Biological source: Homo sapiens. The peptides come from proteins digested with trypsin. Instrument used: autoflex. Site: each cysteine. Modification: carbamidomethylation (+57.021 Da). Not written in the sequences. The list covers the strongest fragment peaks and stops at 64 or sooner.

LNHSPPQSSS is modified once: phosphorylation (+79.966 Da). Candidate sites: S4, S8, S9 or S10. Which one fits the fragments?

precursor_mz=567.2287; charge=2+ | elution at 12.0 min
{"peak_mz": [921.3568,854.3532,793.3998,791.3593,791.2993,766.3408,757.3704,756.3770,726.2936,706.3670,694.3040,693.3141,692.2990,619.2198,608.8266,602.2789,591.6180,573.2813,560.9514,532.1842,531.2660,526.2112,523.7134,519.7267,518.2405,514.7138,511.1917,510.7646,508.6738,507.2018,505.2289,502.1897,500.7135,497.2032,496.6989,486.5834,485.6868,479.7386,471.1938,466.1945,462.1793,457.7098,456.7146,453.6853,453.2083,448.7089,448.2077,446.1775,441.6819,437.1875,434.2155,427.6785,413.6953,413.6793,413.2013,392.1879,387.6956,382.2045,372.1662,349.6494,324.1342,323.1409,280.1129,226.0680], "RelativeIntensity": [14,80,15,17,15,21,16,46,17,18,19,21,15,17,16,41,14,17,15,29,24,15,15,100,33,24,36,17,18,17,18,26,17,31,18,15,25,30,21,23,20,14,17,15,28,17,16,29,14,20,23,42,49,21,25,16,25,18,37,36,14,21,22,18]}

S4 fits b7²⁺ at 427.6785, y6 at 602.2789 and b7 at 854.3532; the alternative, S8, fails to. There is a fit between b7²⁺ at 427.6785, y6 at 602.2789 and b7 at 854.3532 and S4, and none between b7²⁺ at 427.6785, y6 at 602.2789 and b7 at 854.3532 and S9. The observation of b7²⁺ at 427.6785, y6 at 602.2789 and b7 at 854.3532 is consistent with S4 and inconsistent with S10. The site of modification is S4; the peptide is LNHS[Phospho]PPQSSS.

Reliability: 0.98
Peak identities: 280.1129 = y3 | 505.2289 = y5 | 602.2789 = y6 | 532.1842 = b4 | 726.2936 = b6 | 854.3532 = b7 | 427.6785 = b7²⁺ | 471.1938 = b8²⁺ | 514.7138 = b9²⁺ | 434.2155 = b4-H3PO4 | 531.2660 = b5-H3PO4 | 756.3770 = b7-H3PO4 | 518.2405 = parent-H3PO4²⁺